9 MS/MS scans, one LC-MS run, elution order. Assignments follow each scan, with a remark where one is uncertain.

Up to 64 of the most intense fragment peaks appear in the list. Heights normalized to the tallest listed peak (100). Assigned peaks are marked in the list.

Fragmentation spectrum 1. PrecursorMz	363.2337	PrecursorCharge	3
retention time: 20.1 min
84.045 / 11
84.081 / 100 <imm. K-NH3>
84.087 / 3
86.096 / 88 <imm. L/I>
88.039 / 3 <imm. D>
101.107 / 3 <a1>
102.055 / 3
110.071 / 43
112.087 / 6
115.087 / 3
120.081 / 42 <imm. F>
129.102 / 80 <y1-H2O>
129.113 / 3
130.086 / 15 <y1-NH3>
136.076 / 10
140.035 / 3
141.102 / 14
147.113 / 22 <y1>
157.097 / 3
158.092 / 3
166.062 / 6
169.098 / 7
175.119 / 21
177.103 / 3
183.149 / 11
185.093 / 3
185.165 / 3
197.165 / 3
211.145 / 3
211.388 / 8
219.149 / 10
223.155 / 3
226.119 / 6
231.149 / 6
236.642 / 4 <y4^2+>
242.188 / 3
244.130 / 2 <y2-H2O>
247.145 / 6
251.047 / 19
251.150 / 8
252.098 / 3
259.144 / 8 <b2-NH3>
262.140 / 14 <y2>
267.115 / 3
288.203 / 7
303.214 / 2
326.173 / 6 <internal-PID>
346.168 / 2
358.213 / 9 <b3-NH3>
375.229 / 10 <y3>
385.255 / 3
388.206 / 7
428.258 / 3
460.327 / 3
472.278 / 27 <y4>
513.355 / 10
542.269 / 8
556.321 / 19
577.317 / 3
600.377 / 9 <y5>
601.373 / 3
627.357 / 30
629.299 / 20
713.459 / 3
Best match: KFVIKPIDK
Chance of being right: 99%

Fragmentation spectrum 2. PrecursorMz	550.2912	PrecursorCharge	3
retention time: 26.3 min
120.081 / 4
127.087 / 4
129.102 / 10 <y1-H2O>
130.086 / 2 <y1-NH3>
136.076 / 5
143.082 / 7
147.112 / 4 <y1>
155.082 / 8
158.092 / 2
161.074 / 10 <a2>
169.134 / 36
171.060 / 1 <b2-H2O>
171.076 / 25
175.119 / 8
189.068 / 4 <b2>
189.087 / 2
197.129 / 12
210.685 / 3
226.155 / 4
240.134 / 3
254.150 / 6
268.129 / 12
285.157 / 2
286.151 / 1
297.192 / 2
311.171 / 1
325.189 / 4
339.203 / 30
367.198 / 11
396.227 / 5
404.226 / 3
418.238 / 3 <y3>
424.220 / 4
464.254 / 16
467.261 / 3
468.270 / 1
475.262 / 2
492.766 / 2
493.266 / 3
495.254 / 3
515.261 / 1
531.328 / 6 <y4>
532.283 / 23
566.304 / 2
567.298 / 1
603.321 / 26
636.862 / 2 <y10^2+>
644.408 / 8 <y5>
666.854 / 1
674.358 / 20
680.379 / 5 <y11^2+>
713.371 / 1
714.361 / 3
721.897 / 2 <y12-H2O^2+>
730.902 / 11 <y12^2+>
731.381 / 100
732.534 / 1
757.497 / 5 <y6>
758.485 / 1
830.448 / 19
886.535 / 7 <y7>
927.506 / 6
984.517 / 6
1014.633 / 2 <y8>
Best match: GMTSEEKEILIRDK
Chance of being right: 90%

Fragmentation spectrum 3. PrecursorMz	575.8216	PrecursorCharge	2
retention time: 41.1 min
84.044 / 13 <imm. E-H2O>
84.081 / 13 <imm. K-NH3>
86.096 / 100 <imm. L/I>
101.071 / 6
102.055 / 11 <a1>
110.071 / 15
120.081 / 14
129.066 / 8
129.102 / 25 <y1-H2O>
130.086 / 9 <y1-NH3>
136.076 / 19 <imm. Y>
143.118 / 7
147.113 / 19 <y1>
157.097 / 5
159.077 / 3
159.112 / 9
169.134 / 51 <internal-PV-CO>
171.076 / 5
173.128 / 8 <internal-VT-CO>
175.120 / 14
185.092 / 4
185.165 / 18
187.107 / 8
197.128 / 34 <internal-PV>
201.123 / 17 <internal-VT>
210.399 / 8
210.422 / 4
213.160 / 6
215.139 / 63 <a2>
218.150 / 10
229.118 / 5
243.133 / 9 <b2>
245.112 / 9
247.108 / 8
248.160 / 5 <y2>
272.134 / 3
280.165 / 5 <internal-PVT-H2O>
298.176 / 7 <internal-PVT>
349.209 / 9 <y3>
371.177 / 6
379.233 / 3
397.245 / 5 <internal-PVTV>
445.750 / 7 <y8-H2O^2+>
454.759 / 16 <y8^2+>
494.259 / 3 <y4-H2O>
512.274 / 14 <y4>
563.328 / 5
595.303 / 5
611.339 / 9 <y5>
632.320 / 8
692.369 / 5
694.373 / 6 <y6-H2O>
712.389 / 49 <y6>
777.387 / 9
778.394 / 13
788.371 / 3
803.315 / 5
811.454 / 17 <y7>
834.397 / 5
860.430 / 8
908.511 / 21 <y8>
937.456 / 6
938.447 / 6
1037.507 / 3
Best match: EIPVTVYTTK
Chance of being right: 99%

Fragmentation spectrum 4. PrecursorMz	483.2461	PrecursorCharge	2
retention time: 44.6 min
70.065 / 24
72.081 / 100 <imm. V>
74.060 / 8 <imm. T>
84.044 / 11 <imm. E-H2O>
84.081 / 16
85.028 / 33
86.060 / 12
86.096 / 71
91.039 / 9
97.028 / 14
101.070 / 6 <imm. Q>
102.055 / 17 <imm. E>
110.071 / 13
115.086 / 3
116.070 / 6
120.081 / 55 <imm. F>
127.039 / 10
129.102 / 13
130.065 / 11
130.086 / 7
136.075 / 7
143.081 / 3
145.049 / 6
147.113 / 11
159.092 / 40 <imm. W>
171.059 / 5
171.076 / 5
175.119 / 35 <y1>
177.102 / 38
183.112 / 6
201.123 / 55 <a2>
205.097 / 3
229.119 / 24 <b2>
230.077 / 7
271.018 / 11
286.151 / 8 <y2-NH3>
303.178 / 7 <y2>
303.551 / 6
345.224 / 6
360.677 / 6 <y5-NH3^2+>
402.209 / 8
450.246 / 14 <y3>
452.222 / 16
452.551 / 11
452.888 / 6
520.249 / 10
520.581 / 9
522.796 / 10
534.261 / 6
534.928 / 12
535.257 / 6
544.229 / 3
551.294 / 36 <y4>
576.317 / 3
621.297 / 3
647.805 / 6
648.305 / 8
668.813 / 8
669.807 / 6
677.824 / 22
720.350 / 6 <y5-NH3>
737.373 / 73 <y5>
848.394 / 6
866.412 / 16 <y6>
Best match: VEWTFQR
Chance of being right: 99%

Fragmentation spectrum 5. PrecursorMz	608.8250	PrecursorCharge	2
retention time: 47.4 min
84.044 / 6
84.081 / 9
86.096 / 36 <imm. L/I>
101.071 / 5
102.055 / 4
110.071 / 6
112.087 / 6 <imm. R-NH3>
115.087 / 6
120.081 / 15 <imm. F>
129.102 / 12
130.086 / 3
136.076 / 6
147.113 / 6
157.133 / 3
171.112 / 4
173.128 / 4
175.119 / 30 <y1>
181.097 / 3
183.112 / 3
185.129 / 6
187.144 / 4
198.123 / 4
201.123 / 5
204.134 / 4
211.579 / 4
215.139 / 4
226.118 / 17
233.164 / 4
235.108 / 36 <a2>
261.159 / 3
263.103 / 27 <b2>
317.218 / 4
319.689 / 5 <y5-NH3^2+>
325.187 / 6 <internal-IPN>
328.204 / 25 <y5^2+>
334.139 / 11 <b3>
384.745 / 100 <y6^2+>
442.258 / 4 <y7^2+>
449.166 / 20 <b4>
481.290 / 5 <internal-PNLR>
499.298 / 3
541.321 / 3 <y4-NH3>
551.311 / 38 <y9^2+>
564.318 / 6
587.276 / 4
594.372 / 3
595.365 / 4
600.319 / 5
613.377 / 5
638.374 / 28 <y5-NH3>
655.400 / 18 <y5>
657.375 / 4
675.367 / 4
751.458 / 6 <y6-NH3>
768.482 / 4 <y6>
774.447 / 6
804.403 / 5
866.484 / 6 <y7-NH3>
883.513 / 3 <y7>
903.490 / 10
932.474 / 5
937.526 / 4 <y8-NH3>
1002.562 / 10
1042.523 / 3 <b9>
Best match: DFADIPNLRR
Chance of being right: 99%

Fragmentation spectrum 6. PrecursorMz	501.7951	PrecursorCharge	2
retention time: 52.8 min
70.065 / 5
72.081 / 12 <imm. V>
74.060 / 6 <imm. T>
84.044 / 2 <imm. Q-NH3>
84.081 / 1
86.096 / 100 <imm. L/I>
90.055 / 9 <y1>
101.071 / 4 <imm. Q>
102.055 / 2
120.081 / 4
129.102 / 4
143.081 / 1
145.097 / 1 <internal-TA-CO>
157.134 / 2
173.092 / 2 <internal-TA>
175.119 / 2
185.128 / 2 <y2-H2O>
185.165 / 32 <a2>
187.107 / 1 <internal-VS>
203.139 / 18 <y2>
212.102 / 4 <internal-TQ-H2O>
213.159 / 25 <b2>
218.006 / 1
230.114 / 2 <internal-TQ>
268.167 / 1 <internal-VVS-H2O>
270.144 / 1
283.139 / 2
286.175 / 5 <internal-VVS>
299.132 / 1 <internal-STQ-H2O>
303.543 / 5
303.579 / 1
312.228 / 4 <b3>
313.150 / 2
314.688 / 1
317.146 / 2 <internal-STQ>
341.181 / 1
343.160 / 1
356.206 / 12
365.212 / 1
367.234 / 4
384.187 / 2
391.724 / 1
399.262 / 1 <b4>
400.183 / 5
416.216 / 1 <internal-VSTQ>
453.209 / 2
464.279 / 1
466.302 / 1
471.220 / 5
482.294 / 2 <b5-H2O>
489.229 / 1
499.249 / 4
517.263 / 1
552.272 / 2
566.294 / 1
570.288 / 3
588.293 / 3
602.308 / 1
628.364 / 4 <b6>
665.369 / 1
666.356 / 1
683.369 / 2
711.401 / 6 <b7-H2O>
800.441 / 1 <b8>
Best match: LVVSTQTALA
Chance of being right: 80%

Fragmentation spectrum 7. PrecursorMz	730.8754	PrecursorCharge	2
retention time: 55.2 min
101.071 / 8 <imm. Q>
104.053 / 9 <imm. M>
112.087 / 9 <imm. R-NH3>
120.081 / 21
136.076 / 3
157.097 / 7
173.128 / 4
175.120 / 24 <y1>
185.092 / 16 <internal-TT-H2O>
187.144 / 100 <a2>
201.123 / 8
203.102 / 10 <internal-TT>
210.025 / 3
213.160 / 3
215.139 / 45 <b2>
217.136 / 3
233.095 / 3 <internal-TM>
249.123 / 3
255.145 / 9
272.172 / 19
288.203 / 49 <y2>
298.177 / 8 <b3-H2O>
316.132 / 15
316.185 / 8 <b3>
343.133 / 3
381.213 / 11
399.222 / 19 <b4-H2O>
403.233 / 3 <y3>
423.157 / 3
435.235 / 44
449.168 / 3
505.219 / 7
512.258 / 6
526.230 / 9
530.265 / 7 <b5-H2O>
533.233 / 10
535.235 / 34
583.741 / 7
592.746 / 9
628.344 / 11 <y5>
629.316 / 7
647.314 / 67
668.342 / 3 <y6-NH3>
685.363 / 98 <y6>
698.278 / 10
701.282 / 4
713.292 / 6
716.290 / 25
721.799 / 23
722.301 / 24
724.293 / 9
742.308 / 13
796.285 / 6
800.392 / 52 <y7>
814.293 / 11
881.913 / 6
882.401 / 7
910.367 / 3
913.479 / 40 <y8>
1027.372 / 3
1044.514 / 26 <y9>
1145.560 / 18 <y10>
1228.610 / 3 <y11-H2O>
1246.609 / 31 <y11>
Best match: TITTMIDGPQDLR
Chance of being right: 99%

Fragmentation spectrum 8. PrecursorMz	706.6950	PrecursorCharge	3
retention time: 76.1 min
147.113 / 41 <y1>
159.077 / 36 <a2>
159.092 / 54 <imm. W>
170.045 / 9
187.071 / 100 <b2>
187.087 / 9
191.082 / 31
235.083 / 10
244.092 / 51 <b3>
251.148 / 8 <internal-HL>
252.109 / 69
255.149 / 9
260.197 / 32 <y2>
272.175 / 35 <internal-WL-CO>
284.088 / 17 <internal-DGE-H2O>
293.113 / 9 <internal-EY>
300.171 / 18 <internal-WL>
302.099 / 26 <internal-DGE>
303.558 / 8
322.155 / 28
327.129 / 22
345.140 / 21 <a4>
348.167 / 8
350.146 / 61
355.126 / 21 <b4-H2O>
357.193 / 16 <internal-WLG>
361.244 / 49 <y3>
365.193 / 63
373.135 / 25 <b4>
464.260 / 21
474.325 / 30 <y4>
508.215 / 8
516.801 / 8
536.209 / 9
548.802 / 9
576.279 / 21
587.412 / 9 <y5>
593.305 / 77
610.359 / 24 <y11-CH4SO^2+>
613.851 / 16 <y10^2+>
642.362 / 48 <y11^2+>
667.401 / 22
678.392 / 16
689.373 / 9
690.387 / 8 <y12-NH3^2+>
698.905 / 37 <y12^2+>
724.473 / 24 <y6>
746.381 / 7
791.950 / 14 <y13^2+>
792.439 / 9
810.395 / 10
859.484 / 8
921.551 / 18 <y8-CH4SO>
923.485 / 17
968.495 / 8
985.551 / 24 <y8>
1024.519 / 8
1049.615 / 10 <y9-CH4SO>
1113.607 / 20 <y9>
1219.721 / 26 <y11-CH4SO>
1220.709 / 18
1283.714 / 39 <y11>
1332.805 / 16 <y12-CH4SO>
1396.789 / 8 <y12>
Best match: ADGEYWLGLQNM[Oxidation]HLLTLK
Chance of being right: 99%

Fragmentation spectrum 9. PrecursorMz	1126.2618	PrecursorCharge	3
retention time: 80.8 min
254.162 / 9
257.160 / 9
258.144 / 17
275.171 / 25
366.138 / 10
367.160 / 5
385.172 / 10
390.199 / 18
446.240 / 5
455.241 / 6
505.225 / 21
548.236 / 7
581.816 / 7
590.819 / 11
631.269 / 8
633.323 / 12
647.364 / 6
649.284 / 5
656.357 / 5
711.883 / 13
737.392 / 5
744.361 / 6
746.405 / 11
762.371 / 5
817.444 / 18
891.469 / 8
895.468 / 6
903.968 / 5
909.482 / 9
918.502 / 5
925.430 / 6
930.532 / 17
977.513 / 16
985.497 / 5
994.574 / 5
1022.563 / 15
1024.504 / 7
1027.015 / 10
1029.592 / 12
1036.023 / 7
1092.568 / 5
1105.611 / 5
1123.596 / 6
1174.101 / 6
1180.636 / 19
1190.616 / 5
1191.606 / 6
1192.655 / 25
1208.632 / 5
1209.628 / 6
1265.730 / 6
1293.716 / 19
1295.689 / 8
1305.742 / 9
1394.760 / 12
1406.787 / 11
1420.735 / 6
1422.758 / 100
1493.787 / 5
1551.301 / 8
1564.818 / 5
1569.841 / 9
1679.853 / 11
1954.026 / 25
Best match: no peptide assigned

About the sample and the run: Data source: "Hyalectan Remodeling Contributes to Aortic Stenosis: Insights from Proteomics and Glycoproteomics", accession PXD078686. Derived from Homo sapiens. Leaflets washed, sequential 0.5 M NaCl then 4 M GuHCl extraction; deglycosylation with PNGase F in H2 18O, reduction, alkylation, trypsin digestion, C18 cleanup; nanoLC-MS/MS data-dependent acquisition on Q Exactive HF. Experimental condition: material: aortic valve leaflet; extract: 4 M guanidine hydrochloride extract (core matrisome), deglycosylated. Digestion of the proteins employed trypsin. The fragmentation method was HCD, and the measurements were made on Q Exactive HF.